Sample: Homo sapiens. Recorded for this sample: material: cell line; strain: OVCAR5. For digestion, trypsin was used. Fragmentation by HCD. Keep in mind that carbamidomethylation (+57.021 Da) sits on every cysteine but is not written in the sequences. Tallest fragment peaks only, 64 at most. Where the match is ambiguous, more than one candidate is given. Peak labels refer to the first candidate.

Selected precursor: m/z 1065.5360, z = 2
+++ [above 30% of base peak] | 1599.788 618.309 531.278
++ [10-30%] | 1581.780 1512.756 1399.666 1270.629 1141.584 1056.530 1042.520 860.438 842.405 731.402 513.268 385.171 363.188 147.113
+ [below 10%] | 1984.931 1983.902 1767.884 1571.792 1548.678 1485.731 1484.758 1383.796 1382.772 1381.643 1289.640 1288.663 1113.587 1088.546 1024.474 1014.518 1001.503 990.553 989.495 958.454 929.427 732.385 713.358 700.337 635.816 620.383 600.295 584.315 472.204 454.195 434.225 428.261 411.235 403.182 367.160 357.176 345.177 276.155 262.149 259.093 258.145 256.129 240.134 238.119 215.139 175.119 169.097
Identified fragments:
147.113: y1
276.155: y2
363.188: y3
434.225: y4
531.278: y5
618.309: y6
731.402: y7
860.438: y8
1088.546: y10
1288.663: y12
357.176: b3
584.315: b5
713.358: b6
842.405: b7
929.427: b8
1042.520: b9
1141.584: b10
1270.629: b11
635.816: b11++
1399.666: b12
700.337: b12++
1512.756: b13
1599.788: b14
1767.884: b16
258.145: y2-H2O
345.177: y3-H2O
513.268: y5-H2O
600.295: y6-H2O
1581.780: b14-H2O
215.139: a2
1014.518: a9
1113.587: a10
1484.758: a13
1571.792: a14
1056.530: prec-H2O++
169.097: PA internal
238.119: SPA-H2O internal
256.129: SPA internal
259.093: EE internal
385.171: PASE internal
Best match: EINAREESLVEELSPASEK (firm, 99%)
PTMs: none
Molecular formula: C89H148N24O36
Theoretical neutral mass: 2129.0488 Da
Error: +4.1 ppm
Explained intensity: 84%
Protein match: Bcl-2-like protein 13 (BCL2L13, Q9BXK5)
Position in protein: 413-431
Species: Homo sapiens
Observed mass: 2129.057 Da
Order not fixed by the main ion series: E1-N3, A4-R5